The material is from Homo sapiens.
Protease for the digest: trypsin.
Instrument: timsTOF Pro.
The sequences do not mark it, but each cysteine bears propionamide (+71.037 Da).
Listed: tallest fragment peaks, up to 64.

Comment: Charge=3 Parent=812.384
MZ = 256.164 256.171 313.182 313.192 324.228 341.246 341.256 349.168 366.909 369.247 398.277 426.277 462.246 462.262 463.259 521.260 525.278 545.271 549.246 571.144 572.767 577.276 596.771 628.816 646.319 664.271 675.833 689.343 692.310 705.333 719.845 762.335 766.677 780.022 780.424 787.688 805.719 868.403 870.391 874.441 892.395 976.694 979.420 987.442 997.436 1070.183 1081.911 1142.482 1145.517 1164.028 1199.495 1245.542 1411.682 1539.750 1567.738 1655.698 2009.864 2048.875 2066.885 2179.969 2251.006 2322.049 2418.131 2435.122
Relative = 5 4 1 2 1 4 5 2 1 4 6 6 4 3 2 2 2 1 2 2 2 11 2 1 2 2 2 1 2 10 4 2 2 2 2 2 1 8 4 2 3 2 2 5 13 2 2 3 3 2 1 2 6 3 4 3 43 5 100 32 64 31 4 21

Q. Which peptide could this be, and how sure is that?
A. LAALGPEGAHGDTTFEYQDLCR (high, 99%)

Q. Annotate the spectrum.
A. 349.168: y2, 462.246: y3, 577.276: y4, 705.333: y5, 868.403: y6, 997.436: y7, 572.767: y8(2+), 1245.542: y9, 1655.698: y13, 892.395: y15(2+), 2009.864: y17, 2066.885: y18, 2179.969: y19, 2251.006: y20, 2322.049: y21, 256.164: b3, 369.247: b4, 426.277: b5, 780.424: b9, 545.271: b12(2+), 646.319: b14(2+), 719.845: b15(2+), 1567.738: b16, 987.442: b19(2+), 979.420: y7-H2O, 2048.875: y18-H2O, 341.256: a4, 398.277: a5, 1539.750: a16, 2435.122: prec